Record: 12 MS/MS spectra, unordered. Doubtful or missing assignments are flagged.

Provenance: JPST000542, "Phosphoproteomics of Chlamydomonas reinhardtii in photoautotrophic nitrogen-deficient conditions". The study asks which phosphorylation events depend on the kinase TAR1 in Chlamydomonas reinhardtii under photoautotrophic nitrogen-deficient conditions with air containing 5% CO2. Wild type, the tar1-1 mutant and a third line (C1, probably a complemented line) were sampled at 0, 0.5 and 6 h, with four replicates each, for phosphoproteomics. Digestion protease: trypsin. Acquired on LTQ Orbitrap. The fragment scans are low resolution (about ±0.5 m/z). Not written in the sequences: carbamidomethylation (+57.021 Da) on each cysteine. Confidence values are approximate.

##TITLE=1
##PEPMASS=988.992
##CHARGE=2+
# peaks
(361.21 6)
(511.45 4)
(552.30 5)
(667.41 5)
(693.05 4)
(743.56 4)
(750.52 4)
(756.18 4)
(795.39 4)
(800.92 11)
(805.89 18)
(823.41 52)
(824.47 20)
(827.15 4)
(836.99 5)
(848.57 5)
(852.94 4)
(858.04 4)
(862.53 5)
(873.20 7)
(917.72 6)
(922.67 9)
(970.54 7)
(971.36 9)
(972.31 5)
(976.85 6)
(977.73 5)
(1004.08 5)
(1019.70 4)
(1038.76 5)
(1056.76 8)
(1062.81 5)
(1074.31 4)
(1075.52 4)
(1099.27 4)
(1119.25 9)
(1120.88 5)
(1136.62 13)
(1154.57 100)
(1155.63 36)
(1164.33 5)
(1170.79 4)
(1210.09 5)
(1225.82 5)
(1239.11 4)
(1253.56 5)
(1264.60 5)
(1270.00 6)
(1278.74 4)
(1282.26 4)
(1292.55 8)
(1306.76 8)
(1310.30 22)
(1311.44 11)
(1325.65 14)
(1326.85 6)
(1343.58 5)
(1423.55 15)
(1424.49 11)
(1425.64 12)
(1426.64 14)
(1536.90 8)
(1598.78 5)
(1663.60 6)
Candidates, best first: {"GNPVAIDGVPM[Oxidation]S[Phospho]PATILTK": "90%"}
Peak assignments:
y(3) +LTK 361.21
y(7) 743.56
y(10) +PM[Oxidation]S[Phospho] 1154.57
y(11) +V 1253.56
y(13) +DG 1425.64
b(6) 552.30
b(7) +D 667.41
b(9) +GV 823.41
y(12)-H2O 1292.55
b(16)-H2O 1598.78
a(9) 795.39
y(16)-H3PO4²⁺ or y(15)²⁺ 805.89
b(12)-H3PO4 or y(10)-H2O 1136.62
b(9) M+1 824.47
y(13) M+1 1426.64

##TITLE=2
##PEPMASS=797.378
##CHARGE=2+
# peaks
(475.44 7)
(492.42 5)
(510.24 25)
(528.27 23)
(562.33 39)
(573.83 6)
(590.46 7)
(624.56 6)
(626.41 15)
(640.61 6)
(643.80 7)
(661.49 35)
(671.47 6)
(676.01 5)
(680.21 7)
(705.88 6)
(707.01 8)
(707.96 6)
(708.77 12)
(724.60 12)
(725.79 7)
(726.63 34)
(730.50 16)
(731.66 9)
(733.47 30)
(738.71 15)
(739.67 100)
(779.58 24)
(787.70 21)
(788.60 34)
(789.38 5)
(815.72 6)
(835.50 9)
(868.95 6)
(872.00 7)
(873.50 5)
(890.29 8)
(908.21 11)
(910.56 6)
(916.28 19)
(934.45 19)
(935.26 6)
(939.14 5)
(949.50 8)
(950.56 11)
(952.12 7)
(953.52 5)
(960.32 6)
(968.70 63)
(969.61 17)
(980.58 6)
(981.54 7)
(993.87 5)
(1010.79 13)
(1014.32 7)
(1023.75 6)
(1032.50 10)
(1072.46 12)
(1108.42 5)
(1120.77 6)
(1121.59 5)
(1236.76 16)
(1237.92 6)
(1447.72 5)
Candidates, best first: {"GAGGDTS[Phospho]PPLVSSQLK": "90%", "GAGGDT[Phospho]SPPLVSSQLK": "5%"}
Same sequence; the site is what is uncertain.
Peak assignments for the leading candidate:
y(4) 475.44
y(5) +S 562.33
y(6) +V 661.49
y(9) +PPL 968.70
y(11) +TS[Phospho] 1236.76
y(14)²⁺ +GGD 733.47
b(7) 626.41
b(11) 1032.50
b(15) 1447.72
y(14)-H2O²⁺ 724.60
b(7)-H3PO4 528.27
b(10)-H3PO4 835.50
b(11)-H3PO4 934.45
precursor-H2O²⁺ 788.60
b(11)-H3PO4 M+1 935.26
y(9) M+1 969.61
y(11) M+1 1237.92

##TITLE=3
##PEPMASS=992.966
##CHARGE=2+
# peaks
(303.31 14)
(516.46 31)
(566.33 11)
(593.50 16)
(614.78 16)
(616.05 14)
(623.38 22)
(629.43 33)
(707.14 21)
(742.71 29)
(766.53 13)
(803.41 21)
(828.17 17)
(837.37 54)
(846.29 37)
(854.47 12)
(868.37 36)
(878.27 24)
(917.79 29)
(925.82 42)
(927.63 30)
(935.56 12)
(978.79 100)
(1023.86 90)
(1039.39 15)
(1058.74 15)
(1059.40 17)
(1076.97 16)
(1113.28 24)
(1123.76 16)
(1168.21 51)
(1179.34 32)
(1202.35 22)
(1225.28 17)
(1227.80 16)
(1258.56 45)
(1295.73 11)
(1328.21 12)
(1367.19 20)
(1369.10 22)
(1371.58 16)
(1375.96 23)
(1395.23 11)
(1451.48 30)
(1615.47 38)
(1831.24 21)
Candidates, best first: {"NS[Phospho]VGSNS[Phospho]GVAPLLLGGVGAR": "35%", "NS[Phospho]VGS[Phospho]NSGVAPLLLGGVGAR": "30%", "NSVGS[Phospho]NS[Phospho]GVAPLLLGGVGAR": "25%"}
Same sequence; the site is what is uncertain.
Peak assignments for the leading candidate:
y(3) +GAR 303.31
y(6) +GGV 516.46
y(7) +L 629.43
y(8) +L 742.71
y(11) +APL 1023.86
b(8)-NH3 846.29
b(10)-H3PO4 935.56
b(13)-H3PO4 1258.56
y(17)²⁺ or y(18)-H3PO4²⁺ 803.41

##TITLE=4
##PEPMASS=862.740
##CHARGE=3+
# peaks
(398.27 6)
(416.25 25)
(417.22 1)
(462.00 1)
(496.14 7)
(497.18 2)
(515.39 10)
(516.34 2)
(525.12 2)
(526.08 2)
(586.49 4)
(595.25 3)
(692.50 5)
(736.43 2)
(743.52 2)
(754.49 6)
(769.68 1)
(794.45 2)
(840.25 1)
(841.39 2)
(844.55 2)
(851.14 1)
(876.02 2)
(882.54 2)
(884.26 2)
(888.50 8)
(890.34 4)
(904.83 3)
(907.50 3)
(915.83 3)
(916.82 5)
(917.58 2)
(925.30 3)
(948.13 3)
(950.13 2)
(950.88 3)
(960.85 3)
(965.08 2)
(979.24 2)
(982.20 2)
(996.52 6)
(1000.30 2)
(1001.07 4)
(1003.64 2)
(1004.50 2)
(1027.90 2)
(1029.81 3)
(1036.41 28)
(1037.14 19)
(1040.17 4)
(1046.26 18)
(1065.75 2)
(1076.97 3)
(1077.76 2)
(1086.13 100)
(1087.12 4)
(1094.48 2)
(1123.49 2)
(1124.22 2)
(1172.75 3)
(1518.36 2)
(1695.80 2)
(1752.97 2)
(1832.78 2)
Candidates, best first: {"ELPPAALSGAS[Phospho]DSELQEGPAAVPSGR": "70%", "ELPPAALSGASDS[Phospho]ELQEGPAAVPSGR": "25%"}
Same sequence; the site is what is uncertain.
Peak assignments for the leading candidate:
y(4) 416.25
y(5) +V 515.39
y(6) +A 586.49
y(8) +PA 754.49
y(19)²⁺ 948.13
y(20)²⁺ +L 1004.50
y(21)²⁺ +A 1040.17
y(24)²⁺ +PPA 1172.75
b(7) 692.50
b(10) +SGA 907.50
b(17)²⁺ 888.50
b(20)²⁺ +GPA 1001.07
b(21)²⁺ +A 1036.41
b(22)²⁺ +V 1086.13
y(4)-H2O 398.27
b(22)-H2O²⁺ 1076.97
y(4) M+1 417.22
y(5) M+1 516.34

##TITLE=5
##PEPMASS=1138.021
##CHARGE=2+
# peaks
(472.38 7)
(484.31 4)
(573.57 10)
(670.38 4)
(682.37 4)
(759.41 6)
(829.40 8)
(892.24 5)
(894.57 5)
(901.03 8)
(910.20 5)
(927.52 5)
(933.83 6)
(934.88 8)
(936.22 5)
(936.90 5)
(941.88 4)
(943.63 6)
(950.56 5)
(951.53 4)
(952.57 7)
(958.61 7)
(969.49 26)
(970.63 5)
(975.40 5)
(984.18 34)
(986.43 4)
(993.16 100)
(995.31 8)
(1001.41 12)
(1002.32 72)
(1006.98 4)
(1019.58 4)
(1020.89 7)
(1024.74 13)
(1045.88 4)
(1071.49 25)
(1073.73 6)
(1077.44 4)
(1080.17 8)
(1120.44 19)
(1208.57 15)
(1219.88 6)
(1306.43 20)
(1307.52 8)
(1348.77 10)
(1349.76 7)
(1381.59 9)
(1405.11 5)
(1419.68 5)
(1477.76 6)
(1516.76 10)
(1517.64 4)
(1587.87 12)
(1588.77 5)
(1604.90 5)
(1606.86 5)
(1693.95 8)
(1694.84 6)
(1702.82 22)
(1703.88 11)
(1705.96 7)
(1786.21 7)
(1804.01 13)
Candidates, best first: {"LAS[Phospho]TESEEELHPLADTPTVVG": "75%", "LAST[Phospho]ESEEELHPLADTPTVVG": "15%", "LASTES[Phospho]EEELHPLADTPTVVG": "5%"}
Same sequence; the site is what is uncertain.
Peak assignments for the leading candidate:
y(5) 472.38
y(6) +T 573.57
y(8) +AD 759.41
y(10) +PL 969.49
y(12) +LH 1219.88
y(13) +E 1348.77
y(14) +E 1477.76
y(15) +E 1606.86
y(16) +S 1693.95
b(8) 927.52
b(11) +ELH 1306.43
b(13) +PL 1516.76
b(14) +A 1587.87
b(15) +D 1702.82
b(16) +T 1804.01
y(7)-H2O 670.38
b(5)-H3PO4 484.31
b(8)-H3PO4 829.40
b(9)-H3PO4 958.61
b(10)-H3PO4 1071.49
b(11)-H3PO4 1208.57
b(15)-H3PO4 1604.90
b(16)-H3PO4 1705.96
b(19)-H3PO4²⁺ 1002.32
y(10) M+1 970.63
b(11) M+1 1307.52
y(13) M+1 1349.76
b(13) M+1 1517.64
y(16) M+1 1694.84
b(15) M+1 1703.88

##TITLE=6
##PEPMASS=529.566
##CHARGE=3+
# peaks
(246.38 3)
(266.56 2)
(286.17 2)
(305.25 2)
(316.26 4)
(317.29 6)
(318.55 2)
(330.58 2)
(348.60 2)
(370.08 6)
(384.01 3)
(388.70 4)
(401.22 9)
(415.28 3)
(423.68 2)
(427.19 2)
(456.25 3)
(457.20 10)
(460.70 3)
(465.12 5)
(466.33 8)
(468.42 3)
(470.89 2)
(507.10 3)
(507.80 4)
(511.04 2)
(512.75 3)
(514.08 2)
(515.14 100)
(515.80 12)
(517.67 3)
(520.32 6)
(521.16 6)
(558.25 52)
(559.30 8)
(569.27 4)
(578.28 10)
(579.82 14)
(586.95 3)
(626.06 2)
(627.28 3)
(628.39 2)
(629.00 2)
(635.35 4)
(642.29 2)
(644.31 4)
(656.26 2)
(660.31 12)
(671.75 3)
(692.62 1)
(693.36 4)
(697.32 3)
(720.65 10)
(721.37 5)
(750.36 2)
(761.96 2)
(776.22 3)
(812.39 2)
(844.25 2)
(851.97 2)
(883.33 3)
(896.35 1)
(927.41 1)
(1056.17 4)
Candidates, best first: {"SDILESS[Phospho]DEVDAVK": "50%", "SDILES[Phospho]SDEVDAVK": "45%"}
Same sequence; the site is what is uncertain.
Peak assignments for the leading candidate:
y(3) +AVK 317.29
y(6) +EVD 660.31
y(9)²⁺ +SS[Phospho]D 515.14
y(10)²⁺ +E 579.82
b(3) +SDI 316.26
b(5) +LE 558.25
b(10)²⁺ 578.28
b(13)²⁺ +DAV 720.65
y(6)-H2O 642.29
y(9)-H3PO4²⁺ 466.33
a(4) 401.22
b(5) M+1 559.30

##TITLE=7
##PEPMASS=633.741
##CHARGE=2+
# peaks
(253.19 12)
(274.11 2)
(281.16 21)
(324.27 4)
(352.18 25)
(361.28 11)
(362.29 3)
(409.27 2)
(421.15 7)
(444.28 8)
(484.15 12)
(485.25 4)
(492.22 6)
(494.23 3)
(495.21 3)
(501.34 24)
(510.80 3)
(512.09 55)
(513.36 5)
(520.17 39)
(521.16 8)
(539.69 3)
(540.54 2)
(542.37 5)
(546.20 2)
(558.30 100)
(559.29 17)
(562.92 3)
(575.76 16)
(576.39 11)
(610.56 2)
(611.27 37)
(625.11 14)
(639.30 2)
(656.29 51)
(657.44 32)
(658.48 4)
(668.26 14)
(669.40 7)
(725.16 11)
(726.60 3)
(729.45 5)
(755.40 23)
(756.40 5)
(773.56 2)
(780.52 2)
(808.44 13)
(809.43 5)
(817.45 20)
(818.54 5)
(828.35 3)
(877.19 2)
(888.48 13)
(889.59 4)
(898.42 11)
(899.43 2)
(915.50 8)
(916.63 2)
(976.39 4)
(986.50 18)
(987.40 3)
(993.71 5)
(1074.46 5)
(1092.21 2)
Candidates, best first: {"[Acetyl]-T[Phospho]GASGNGSKAS[Phospho]K": "80%", "[Acetyl]-T[Phospho]GASGNGS[Phospho]KASK": "5%"}
Same sequence; the site is what is uncertain.
Peak assignments for the leading candidate:
y(4) 513.36
y(6) +GS 657.44
y(9) +SGN 915.50
y(10) +A 986.50
b(2) +[Acetyl]-T[Phospho]G 281.16
b(3) +A 352.18
y(9)-H3PO4 817.45
y(9)-NH3 898.42
y(9)-H3PO4²⁺ 409.27
y(10)-H3PO4 888.48
b(4)-H2O 421.15
b(8)-H3PO4 656.29
b(11)-H3PO4²⁺ 512.09
a(2) 253.19
a(3) 324.27
precursor-H2O²⁺ 625.11
y(6) M+1 658.48
y(9)-H3PO4 M+1 818.54
y(10)-H3PO4 M+1 889.59
y(9)-NH3 M+1 899.43
y(9) M+1 916.63
y(10) M+1 987.40

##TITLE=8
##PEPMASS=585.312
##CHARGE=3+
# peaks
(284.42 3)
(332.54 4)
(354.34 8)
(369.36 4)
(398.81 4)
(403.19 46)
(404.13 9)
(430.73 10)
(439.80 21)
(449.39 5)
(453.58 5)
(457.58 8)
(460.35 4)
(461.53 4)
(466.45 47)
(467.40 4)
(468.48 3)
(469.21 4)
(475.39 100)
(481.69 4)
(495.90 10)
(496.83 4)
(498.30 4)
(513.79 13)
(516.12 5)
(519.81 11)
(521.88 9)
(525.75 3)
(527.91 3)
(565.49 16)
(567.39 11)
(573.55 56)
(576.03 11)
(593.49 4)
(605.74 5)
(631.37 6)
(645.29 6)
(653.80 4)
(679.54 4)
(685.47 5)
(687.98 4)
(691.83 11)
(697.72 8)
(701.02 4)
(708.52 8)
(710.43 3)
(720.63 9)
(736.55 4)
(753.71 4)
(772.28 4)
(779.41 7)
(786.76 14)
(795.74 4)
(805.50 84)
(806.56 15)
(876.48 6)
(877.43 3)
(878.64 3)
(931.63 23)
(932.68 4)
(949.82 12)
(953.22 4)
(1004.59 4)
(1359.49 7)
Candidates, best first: {"ERAPLPTLAPPLS[Phospho]PSK": "85%", "ERAPLPTLAPPLSPS[Phospho]K": "10%"}
Same sequence; the site is what is uncertain.
Peak assignments for the leading candidate:
y(4) 498.30
y(6) +PL 708.52
y(7) +P 805.50
y(7)²⁺ 403.19
y(8) +A 876.48
b(5) 567.39
b(5)²⁺ 284.42
b(8) +PTL 878.64
b(8)²⁺ 439.80
b(9) +A 949.82
b(9)²⁺ 475.39
y(7)-H3PO4²⁺ 354.34
b(9)-H2O 931.63
b(9)-H2O²⁺ 466.45
y(7) M+1 806.56
y(8) M+1 877.43

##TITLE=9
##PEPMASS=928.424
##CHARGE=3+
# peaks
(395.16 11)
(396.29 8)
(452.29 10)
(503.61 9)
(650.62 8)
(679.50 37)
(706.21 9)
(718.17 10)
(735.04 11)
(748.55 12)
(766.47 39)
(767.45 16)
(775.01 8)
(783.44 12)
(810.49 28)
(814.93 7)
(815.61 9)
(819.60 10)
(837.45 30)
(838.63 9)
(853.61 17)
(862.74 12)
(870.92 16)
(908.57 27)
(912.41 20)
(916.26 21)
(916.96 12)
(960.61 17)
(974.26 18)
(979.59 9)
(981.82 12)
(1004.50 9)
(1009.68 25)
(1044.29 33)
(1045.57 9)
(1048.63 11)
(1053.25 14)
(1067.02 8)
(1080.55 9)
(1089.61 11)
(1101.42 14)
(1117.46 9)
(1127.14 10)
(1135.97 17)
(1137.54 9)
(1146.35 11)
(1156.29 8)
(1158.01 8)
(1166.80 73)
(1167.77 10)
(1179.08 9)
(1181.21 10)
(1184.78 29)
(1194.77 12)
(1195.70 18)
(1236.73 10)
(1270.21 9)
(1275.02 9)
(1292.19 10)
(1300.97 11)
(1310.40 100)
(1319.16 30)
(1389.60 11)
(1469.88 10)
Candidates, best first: {"GGPSVGGS[Phospho]PGAGGAGGGESGLASAAASNLGTFK": "60%", "GGPS[Phospho]VGGSPGAGGAGGGESGLASAAASNLGTFK": "25%"}
Same sequence; the site is what is uncertain.
Peak assignments for the leading candidate:
y(3) +TFK 395.16
y(4) +G 452.29
y(6) +NL 679.50
y(7) +S 766.47
y(8) +A 837.45
y(9) +A 908.57
y(10) +A 979.59
y(12) +AS 1137.54
b(14) 1089.61
b(18) 1389.60
b(25)²⁺ 974.26
b(26)²⁺ +A 1009.68
b(29)²⁺ +SNL 1166.80
b(32)²⁺ +GTF 1319.16
y(28)-H2O²⁺ 1184.78
b(21)-H3PO4²⁺ 775.01
b(21)-H2O²⁺ 814.93
b(26)-H3PO4²⁺ 960.61
b(30)-H3PO4²⁺ 1146.35
b(31)-H2O²⁺ 1236.73
b(32)-H3PO4²⁺ 1270.21
b(32)-H2O²⁺ 1310.40
b(22)-H3PO4²⁺ or y(18)-H2O²⁺ 810.49
y(18)²⁺ or y(8)-H2O 819.60
b(27)-H2O²⁺ or y(25)-H2O²⁺ 1044.29
y(11)-H2O or b(15)-H3PO4 1048.63
y(25)²⁺ or b(27)²⁺ 1053.25
y(8) M+1 838.63

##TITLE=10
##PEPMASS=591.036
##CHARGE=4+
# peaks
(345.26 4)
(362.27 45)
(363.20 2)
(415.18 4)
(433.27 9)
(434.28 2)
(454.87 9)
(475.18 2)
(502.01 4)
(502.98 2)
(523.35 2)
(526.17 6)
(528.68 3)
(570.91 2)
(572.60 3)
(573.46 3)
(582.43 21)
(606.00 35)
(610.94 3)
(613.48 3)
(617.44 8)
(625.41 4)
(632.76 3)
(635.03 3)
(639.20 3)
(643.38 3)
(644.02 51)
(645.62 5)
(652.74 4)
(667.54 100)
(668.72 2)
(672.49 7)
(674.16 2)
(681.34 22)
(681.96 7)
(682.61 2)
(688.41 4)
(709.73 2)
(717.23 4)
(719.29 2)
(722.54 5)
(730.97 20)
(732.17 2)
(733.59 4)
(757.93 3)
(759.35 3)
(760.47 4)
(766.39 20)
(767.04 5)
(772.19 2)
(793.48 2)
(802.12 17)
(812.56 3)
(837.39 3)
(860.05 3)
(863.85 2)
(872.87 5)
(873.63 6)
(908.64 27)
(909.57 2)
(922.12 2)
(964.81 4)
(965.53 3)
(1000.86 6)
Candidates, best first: {"LPS[Phospho]AGHM[Oxidation]DAATAAAVAAAAALASQK": "90%", "LPSAGHM[Oxidation]DAAT[Phospho]AAAVAAAAALASQK": "10%"}
Same sequence; the site is what is uncertain.
Peak assignments for the leading candidate:
y(3) +SQK 362.27
y(4) +A 433.27
y(6) +AL 617.44
y(7) +A 688.41
y(8) +A 759.35
b(6) 643.38
b(14)²⁺ 681.34
b(15)²⁺ +V 730.97
b(16)²⁺ +A 766.39
b(17)²⁺ +A 802.12
b(20)²⁺ +AAA 908.64
y(9)-H2O 812.56
y(3) M+1 363.20
y(4) M+1 434.28

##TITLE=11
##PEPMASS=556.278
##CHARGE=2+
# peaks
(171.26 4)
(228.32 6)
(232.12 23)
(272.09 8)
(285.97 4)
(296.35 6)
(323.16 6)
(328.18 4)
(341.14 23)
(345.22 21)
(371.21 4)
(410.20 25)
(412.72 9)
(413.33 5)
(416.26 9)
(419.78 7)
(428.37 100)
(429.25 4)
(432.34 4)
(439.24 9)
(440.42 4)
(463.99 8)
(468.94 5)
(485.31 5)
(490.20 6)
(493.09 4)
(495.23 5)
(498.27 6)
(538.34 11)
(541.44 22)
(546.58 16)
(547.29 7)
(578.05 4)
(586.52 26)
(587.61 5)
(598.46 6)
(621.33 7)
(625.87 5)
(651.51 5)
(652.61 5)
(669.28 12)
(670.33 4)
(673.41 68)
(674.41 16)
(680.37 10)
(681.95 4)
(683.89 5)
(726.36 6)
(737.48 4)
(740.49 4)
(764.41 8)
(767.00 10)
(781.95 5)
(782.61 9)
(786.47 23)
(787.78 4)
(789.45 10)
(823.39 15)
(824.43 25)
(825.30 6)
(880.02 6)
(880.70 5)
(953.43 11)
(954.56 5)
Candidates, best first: {"SAS[Phospho]ISIGALGR": "55%", "S[Phospho]ASISIGALGR": "40%"}
Same sequence; the site is what is uncertain.
Peak assignments for the leading candidate:
y(2) +GR 232.12
y(3) +L 345.22
y(4) +A 416.26
y(7) +SIG 673.41
y(8) +I 786.47
y(9) +S[Phospho] 953.43
b(4) 439.24
y(9)-H3PO4²⁺ 428.37
y(10)-H3PO4²⁺ 463.99
b(4)-H3PO4 341.14
b(6)-H3PO4 541.44
b(6)-H2O 621.33
b(7)-H3PO4 598.46
b(8)-H3PO4 669.28
precursor-H2O²⁺ 547.29
b(8)-H3PO4 M+1 670.33
y(7) M+1 674.41
y(9) M+1 954.56

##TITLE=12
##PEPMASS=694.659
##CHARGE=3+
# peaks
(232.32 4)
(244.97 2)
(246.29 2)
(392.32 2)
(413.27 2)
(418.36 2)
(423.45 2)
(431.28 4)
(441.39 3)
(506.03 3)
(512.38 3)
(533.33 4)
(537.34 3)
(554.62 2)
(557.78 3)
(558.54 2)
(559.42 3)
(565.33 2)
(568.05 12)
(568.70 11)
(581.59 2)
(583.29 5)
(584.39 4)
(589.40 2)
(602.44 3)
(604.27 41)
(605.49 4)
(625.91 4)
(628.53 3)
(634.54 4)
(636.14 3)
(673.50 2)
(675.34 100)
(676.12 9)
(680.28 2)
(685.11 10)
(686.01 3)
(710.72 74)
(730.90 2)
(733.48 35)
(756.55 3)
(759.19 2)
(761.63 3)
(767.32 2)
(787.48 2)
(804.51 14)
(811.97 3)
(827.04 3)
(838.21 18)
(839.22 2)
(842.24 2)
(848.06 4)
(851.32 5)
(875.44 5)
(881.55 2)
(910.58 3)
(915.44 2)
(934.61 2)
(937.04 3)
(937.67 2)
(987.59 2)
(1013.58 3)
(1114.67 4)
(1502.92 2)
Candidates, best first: {"T[Phospho]QSEAVAAVAGAAAAAPFGEGR": "70%", "TQS[Phospho]EAVAAVAGAAAAAPFGEGR": "20%"}
Same sequence; the site is what is uncertain.
Peak assignments for the leading candidate:
y(2) +GR 232.32
y(4) +GE 418.36
y(5) +F 565.33
y(7) +AP 733.48
y(8) +A 804.51
y(9) +A 875.44
b(7) 767.32
b(8) +A 838.21
b(9) +V 937.67
b(11)²⁺ +AG 533.33
b(12)²⁺ +A 568.70
b(13)²⁺ +A 604.27
b(15)²⁺ +AA 675.34
y(16)-H2O²⁺ 685.11
b(10)-H3PO4 910.58
b(17)-H3PO4²⁺ or b(16)²⁺ 710.72
b(8) M+1 839.22